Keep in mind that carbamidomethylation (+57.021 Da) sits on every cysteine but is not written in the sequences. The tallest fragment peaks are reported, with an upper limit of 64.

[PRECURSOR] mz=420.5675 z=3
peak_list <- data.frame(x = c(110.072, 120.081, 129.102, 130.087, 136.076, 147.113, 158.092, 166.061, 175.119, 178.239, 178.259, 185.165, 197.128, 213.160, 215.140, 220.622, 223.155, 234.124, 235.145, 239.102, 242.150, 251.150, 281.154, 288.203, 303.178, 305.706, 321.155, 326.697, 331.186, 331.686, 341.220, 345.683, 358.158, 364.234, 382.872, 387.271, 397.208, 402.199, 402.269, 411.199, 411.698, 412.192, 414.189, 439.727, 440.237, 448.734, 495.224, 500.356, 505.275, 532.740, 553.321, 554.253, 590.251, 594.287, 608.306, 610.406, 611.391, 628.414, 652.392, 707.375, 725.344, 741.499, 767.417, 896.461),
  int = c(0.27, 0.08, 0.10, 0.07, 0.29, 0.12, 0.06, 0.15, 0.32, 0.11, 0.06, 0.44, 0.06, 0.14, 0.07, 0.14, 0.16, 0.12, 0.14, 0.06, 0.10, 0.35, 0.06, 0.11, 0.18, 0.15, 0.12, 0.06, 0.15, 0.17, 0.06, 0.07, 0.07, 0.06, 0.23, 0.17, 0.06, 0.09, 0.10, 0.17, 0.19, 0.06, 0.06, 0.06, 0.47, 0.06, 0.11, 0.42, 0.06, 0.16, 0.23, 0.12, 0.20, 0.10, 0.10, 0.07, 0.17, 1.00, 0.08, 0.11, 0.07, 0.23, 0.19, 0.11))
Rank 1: LHLEDVLHQR
Estimated confidence: 99%
Modified residues: none; Molecular formula: C55H90N18O16; Calculated mass: 1258.6782 Da; Share of listed intensity explained: 34%; Bond coverage: 9 of 9; Precursor neutral mass: 1258.681 Da; Termini: one end was not made by the enzyme; Order not fixed by the main ion series: none
Identified fragments:
110.07  imm(H)
158.09  y1-NH3
175.12  y1
220.62  y3 2+
223.16  a2
251.15  b2
303.18  y2
326.70  y5 2+
364.23  b3
382.87  y9 3+
439.73  y7-H2O 2+
440.24  y3
448.73  y7 2+
495.22  internal HLED
505.28  y8 2+
553.32  y4
608.31  b5
652.39  y5
707.38  b6
767.42  y6
896.46  y7

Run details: Taxonomy: Moorella thermoacetica ATCC 39073. The digest was prepared with trypsin. Acquisition: HCD on Orbitrap Fusion Lumos.